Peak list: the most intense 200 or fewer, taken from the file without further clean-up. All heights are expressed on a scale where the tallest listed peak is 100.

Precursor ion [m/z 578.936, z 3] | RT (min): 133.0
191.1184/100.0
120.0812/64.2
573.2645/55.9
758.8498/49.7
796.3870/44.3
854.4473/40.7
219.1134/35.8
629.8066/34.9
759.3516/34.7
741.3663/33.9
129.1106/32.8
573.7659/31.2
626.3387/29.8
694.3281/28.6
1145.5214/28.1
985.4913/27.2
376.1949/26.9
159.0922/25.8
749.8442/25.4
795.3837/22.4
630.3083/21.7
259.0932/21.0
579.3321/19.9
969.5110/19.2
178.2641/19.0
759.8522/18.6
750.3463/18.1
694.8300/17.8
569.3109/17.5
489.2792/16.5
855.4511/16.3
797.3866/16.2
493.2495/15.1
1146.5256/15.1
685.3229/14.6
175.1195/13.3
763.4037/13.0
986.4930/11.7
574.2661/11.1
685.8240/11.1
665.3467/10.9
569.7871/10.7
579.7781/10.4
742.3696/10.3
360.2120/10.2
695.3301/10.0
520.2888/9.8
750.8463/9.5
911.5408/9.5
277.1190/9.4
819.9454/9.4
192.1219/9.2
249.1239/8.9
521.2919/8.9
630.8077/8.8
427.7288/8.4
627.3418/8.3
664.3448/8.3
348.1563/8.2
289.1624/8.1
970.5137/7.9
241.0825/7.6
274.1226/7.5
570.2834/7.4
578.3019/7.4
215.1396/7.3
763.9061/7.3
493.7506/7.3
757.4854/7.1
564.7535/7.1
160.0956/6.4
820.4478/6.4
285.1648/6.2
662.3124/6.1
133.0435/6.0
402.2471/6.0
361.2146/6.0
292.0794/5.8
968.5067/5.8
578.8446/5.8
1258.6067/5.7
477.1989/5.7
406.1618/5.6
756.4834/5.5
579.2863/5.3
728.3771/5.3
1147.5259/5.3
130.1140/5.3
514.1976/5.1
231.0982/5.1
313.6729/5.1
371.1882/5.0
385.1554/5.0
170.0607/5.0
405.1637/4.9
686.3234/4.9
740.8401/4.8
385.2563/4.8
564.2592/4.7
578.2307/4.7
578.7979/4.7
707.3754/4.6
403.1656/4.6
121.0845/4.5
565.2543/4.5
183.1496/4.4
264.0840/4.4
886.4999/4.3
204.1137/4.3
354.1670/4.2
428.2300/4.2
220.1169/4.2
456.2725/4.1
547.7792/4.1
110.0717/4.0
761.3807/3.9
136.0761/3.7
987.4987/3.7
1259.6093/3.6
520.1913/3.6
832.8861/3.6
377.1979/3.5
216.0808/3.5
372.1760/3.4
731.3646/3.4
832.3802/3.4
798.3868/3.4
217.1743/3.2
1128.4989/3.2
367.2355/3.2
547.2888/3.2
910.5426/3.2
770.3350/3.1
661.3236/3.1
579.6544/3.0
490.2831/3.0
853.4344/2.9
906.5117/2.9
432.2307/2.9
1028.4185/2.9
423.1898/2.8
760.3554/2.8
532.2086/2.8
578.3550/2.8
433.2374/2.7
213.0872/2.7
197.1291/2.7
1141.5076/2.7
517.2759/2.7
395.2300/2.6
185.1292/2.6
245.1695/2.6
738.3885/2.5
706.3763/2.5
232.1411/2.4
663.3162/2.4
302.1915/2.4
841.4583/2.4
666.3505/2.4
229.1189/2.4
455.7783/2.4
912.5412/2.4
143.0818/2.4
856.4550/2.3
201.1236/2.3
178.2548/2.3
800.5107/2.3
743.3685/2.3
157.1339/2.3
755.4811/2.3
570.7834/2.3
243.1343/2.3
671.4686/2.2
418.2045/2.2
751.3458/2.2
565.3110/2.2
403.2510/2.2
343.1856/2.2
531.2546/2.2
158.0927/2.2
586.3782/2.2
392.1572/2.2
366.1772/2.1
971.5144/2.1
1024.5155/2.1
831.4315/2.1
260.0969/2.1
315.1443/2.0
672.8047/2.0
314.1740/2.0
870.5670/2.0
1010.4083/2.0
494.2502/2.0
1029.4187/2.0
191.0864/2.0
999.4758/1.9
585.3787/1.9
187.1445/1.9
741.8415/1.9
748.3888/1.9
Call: AFEEIC[Carbamidomethyl]MLDHLSGGR 0.99
Chemical formula: C73H115N21O24S2; Calculated mass: 1733.7865 Da; Matched intensity: 65%; Backbone bonds with an ion: 14 of 14; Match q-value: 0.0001; Species: Rhizobium etli; Stretches of unproven order: none
Explained peaks:
110.0717: immonium H
120.0812: immonium F
121.0845: immonium F isotope
133.0435: immonium C(cam)
158.0927: y1-NH3
175.1195: y1
191.1184: a2
192.1219: a2 isotope
201.1236: LS internal
215.1396: EI-CO internal
219.1134: b2
220.1169: b2 isotope
229.1189: LD internal
231.0982: EE-CO internal
232.1411: y2
241.0825: EE-H2O internal
243.1343: EI internal
249.1239: FE-CO internal
259.0932: EE internal
260.0969: EE internal isotope
264.0840: C[Carbamidomethyl]M-CO internal
274.1226: IC[Carbamidomethyl] internal
277.1190: FE internal
289.1624: y3
292.0794: C[Carbamidomethyl]M internal
313.6729: y6++
314.1740: y6++ isotope
348.1563: b3
354.1670: EEI-H2O internal
366.1772: LDH internal
371.1882: y7++
372.1760: EEI internal
376.1949: y4
377.1979: y4 isotope
385.1554: EIC[Carbamidomethyl]-H2O internal
403.1656: EIC[Carbamidomethyl] internal
405.1637: IC[Carbamidomethyl]M internal
406.1618: FEE internal
427.7288: y8++
428.2300: y8++ isotope
477.1989: b4
489.2792: y5
490.2831: y5 isotope
493.2495: y9++
493.7506: y9++ isotope
494.2502: y9++ 2nd isotope
520.1913: C[Carbamidomethyl]MLD internal
532.2086: EEIC[Carbamidomethyl] internal
564.2592: y10-H2O++
564.7535: y10-NH3++
565.2543: y10-NH3++ isotope
573.2645: y10++
573.7659: y10++ isotope
574.2661: y10++ 2nd isotope
626.3387: y6
627.3418: y6 isotope
629.8066: y11++
630.3083: y11++ isotope
630.8077: y11++ 2nd isotope
685.3229: y12-H2O++
685.8240: y12-H2O++ isotope
686.3234: y12-H2O++ 2nd isotope
694.3281: y12++
694.8300: y12++ isotope
695.3301: y12++ 2nd isotope
741.3663: y7
742.3696: y7 isotope
743.3685: y7 2nd isotope
749.8442: y13-H2O++
750.3463: y13-H2O++ isotope
750.8463: y13-H2O++ 2nd isotope
751.3458: y13-H2O++ 3rd isotope
758.8498: y13++
759.3516: y13++ isotope
759.8522: y13++ 2nd isotope
760.3554: y13++ 3rd isotope
832.3802: y14++
832.8861: y14++ isotope
854.4473: y8
855.4511: y8 isotope
856.4550: y8 2nd isotope
985.4913: y9
986.4930: y9 isotope
987.4987: y9 2nd isotope
1128.4989: y10-NH3
1145.5214: y10
1146.5256: y10 isotope
1147.5259: y10 2nd isotope
1258.6067: y11
1259.6093: y11 isotope

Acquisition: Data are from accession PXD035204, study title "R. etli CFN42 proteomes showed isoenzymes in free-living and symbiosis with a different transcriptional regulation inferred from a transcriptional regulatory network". Material from Rhizobium etli CFN 42 was analysed. Recorded for this sample: strain: CFN42; material: free-living cells; setting: free-living culture; time: 6 h growth; medium: minimal medium with ammonium chloride and succinate. Proteolysis was carried out with trypsin. How were the spectra acquired? On LTQ, using HCD.